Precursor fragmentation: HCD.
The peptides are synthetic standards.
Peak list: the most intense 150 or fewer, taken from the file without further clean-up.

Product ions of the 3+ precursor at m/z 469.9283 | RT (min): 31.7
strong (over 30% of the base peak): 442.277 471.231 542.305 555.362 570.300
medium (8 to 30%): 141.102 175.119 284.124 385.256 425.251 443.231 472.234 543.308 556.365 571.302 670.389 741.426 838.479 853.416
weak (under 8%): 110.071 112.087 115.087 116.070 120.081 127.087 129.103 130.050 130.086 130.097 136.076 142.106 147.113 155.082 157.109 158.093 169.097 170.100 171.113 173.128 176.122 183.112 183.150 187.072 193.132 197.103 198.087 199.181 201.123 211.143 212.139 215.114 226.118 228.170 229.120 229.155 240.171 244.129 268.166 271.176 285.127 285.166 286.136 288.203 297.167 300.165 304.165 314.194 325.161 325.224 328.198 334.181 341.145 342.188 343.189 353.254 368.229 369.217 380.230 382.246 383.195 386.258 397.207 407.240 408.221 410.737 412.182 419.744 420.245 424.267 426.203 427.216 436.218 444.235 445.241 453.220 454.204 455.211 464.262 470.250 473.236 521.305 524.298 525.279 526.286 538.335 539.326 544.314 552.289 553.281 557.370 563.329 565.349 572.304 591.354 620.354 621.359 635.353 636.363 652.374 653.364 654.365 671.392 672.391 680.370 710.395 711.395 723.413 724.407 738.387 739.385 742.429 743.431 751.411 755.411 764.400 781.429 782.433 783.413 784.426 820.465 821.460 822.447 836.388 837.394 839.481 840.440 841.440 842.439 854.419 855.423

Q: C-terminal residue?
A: R (arginine).

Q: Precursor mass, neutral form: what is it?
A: M = (m/z − 1.00728) × 3 = 1406.763 Da.

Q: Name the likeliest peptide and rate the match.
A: RGAGEVPADLGPLR
Certainty: very high
Alternative assignments: -

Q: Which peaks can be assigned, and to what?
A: immonium R-NH3 112.09 | internal GP-CO 127.09 | internal PA-CO 141.10 | internal PA-CO M+1 142.11 | internal GP 155.08 | y1-H2O 157.11 | y1-NH3 158.09 | internal PA 169.10 | internal PA M+1 170.10 | internal LG 171.11 | y1 175.12 | y1 M+1 176.12 | internal PL-CO 183.15 | internal GE 187.07 | y3^2+ 193.13 | b2-NH3 197.10 | internal EV-CO 201.12 | internal PL 211.14 | internal EV 229.12 | internal VPA 268.17 | y2-NH3 271.18 | internal PAD 284.12 | internal PAD M+1 285.13 | b3 285.17 | y2 288.20 | a4 314.19 | b4-NH3 325.16 | b7^2+ 334.18 | b4 342.19 | b4 M+1 343.19 | y3-NH3 368.23 | internal GEVP 383.20 | y3 385.26 | y3 M+1 386.26 | internal EVPA 397.21 | y8-H2O^2+ 410.74 | y8^2+ 419.74 | y8^2+ M+1 420.25 | y4-H2O 424.27 | y4-NH3 425.25 | b9^2+ 427.22 | y4 442.28 | b5-H2O 453.22 | b5-NH3 454.20 | b5-NH3 M+1 455.21 | y5-NH3 538.34 | a6 542.31 | a6 M+1 543.31 | a6 M+2 544.31 | b6-H2O 552.29 | y5 555.36 | y5 M+1 556.37 | y5 M+2 557.37 | b6 570.30 | b6 M+1 571.30 | b6 M+2 572.30 | y6-H2O 652.37 | y6-NH3 653.36 | y6-NH3 M+1 654.37 | y6 670.39 | y6 M+1 671.39 | y6 M+2 672.39 | a8 710.40 | a8 M+1 711.40 | y7-H2O 723.41 | b8 738.39 | b8 M+1 739.39 | y7 741.43 | y7 M+1 742.43 | y7 M+2 743.43 | y8-H2O 820.47 | b9-NH3 836.39 | b9-NH3 M+1 837.39 | y8 838.48 | y8 M+1 839.48 | b9 853.42 | b9 M+1 854.42 | b9 M+2 855.42

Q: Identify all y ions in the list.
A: y1, y2, y3, y4, y5, y6, y7 and y8.

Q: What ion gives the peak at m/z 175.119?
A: At m/z 175.119 the ion is y1, which denotes the last residue (R), charge 1+.